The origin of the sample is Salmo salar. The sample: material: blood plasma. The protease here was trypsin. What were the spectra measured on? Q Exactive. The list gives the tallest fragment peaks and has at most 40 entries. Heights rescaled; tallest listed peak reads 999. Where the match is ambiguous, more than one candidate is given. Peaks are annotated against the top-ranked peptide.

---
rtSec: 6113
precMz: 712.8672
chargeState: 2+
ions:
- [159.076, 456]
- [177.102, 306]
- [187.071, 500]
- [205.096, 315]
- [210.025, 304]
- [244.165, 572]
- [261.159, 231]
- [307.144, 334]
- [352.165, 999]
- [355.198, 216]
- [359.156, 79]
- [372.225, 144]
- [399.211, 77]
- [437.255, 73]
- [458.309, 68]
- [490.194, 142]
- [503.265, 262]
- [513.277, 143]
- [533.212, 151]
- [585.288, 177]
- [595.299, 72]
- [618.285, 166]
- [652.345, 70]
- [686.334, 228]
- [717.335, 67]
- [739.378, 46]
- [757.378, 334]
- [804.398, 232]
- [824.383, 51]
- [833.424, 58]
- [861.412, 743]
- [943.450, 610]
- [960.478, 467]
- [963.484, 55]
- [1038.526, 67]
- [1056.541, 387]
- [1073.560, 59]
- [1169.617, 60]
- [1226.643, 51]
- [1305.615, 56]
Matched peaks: y2 +PK at 244.165 | y3 +Q at 372.225 | y4 +M at 503.265 | y5 +D at 618.285 | y7 +SV at 804.398 | y8 +G at 861.412 | y9 +V at 960.478 | y10 +L at 1073.560 | b2 +GF at 205.096 | b3 +F at 352.165 | y3-NH3 at 355.198 | y9-NH3 at 943.450 | y10-NH3 at 1056.541 | a2 at 177.102 | int. FL at 261.159 | int. GSVD at 359.156
Peptide matches: {"GFFLVGSVDMQPK": 0.99}
Modifications: none | Molecular formula: C66H101N15O18S | Precursor error: +2.0 ppm | Matched intensity: 61% | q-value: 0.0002 | Measured neutral mass: 1423.720 Da | Order not fixed by the main ion series: G1-F2, S7-V8, P12-K13